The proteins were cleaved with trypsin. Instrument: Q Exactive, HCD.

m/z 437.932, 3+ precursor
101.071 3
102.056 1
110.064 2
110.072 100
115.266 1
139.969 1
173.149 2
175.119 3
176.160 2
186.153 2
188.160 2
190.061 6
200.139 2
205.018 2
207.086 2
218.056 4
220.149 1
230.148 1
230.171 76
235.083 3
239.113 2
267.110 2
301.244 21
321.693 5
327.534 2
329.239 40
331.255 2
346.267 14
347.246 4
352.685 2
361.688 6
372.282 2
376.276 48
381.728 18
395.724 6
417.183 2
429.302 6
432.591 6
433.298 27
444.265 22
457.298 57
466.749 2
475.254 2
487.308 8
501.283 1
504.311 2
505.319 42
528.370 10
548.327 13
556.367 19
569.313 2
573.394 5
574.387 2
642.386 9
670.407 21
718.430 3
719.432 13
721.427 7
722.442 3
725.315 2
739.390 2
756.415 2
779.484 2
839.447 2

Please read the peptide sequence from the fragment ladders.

The precursor ion at m/z 437.932 carries charge 3+, so its neutral mass is 1310.774 Da.

y series, C-terminal end first, starting from the mass of water plus a proton (19.018):
y1 376.276: +357.258 = K(+229.16)
y2 505.319: +129.043 = E
y4 756.415: +251.096 = possibly H + N
Spacing between the final y ion and MH+: 555.37 = an unread stretch

In the b series, reading runs from the N-terminus and begins at a proton (1.007):
b1 329.239: +328.232 = V with the terminal +229.16
b2 457.298: +128.059 = Q
b3 556.367: +99.069 = V
b4 670.407: +114.040 = N
MH+ less water exceeds the last b ion by 623.36, corresponding to an unread stretch

Joining the ladders at b 670.407 and y 505.319: 137.06 = H

The matching sequence is [+229.1629]-VQVNHEK[+229.1629], which has a calculated mass of 1310.771 Da.

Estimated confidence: 0.99
Peaks accounted for: immonium Q 101.07 | immonium E 102.06 | immonium H 110.07 | cleaved tag 230.17 | int. HE-CO 239.11 | int. HE 267.11 | a1 301.24 | y3 2+ 321.69 | b1 329.24 | y1 376.28 | b5-NH3 2+ 395.72 | a2 429.30 | b2 457.30 | y2-H2O 487.31 | y2 505.32 | a3 528.37 | b3 556.37 | b4 670.41 | y4-NH3 739.39 | y4 756.42